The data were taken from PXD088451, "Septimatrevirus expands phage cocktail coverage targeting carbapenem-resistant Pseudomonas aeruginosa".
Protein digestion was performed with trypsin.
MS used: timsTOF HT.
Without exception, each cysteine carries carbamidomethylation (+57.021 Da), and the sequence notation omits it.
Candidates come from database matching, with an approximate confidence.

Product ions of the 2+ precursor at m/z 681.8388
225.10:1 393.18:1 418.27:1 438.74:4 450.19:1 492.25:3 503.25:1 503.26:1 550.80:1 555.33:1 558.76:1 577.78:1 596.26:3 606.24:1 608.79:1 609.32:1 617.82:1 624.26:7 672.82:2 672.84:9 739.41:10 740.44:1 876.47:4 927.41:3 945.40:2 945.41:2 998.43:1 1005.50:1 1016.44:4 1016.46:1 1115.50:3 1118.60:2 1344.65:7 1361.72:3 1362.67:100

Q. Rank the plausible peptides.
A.
- EDLEHPSHAVTK - firm, 99%

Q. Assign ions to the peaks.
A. y4 = 418.27; y5 = 555.33; y7 = 739.41; y8 = 876.47; y8(2+) = 438.74; y9 = 1005.50; y9(2+) = 503.26; y10 = 1118.60; b5 = 624.26; b8 = 945.40; b9 = 1016.44; b10 = 1115.50; b11(2+) = 608.79; y10-H2O(2+) = 550.80; b5-H2O = 606.24; b8-H2O = 927.41; b9-H2O = 998.43; a5 = 596.26; prec-H2O(2+) = 672.84; prec = 1362.67

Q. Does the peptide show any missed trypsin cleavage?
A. No, none.

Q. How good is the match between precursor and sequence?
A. The error is +4.0 ppm relative to the theoretical m/z of 681.8360.